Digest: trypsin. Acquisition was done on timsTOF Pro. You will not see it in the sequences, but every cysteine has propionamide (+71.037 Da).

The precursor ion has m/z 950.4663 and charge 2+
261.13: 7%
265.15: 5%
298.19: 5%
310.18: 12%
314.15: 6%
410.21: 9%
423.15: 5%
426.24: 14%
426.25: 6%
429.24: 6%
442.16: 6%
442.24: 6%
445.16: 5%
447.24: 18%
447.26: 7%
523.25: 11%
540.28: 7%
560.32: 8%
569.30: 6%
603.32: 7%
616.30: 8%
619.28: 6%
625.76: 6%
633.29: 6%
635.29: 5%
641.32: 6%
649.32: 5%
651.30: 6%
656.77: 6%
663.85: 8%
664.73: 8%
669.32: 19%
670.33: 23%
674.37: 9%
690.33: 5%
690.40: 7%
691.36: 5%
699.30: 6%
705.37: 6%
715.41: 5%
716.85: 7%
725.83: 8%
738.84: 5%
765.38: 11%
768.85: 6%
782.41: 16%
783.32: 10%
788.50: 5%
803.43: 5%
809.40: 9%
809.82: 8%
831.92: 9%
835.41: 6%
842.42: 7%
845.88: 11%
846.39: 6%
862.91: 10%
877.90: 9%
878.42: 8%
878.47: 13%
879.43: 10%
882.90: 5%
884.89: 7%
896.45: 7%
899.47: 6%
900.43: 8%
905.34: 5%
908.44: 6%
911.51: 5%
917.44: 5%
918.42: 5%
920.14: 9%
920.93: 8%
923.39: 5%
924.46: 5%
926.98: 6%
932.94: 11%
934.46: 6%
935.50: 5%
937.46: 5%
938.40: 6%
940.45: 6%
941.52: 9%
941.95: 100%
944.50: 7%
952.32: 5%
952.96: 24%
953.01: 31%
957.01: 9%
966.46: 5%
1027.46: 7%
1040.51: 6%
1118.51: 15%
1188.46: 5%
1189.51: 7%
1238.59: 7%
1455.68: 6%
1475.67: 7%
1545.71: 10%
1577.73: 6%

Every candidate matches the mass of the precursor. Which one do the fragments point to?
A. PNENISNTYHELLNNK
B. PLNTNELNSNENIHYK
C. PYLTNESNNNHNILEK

Best fit: B
Per candidate, the matched b and y ions number 0 for A, 12 for B and 1 for C.

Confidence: confident, 99%
Matched peaks:
y2 310.18
b4 426.24
y3 447.24
b5-NH3 523.25
b5 540.28
y4 560.32
y10++ 616.30
b6-H2O 651.30
b6 669.32
y5 674.37
b7-NH3 765.38
b7 782.41
b8-NH3 879.43
b8 896.45
y7-NH3 900.43
y7 917.44
parent-NH3++ 941.95
b9-NH3 966.46
y9 1118.51